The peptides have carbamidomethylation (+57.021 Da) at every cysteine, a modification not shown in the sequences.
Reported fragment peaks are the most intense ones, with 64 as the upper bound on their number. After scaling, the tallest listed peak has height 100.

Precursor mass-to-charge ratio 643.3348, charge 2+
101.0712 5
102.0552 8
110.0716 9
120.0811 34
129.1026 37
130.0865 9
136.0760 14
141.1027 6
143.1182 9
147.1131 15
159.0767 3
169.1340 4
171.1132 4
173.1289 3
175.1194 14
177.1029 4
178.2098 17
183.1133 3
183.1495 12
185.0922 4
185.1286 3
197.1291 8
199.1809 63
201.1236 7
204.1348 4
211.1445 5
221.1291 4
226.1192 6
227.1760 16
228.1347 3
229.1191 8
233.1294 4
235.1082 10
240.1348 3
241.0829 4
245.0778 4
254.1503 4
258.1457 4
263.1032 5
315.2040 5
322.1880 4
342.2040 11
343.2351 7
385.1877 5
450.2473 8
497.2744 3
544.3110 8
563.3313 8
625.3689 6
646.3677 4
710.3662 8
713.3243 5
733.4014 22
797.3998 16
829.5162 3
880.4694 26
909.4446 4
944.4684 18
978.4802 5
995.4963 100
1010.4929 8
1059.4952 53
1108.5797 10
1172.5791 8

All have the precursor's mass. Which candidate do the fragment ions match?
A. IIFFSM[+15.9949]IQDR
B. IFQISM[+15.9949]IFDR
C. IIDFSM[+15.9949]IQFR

Option C: IIDFSM[+15.9949]IQFR. b and y ion matches: 4 for A, 2 for B and 11 for C.

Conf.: 0.99
Fragment assignments: {"101.0712": "Q immonium", "120.0811": "F immonium", "175.1194": "y1", "199.1809": "a2", "227.1760": "b2", "322.1880": "y2", "342.2040": "b3", "450.2473": "y3", "563.3313": "y4", "646.3677": "y5-CH4SO", "710.3662": "y5", "733.4014": "y6-CH4SO", "797.3998": "y6", "880.4694": "y7-CH4SO", "944.4684": "y7", "995.4963": "y8-CH4SO", "1059.4952": "y8", "1108.5797": "y9-CH4SO", "1172.5791": "y9"}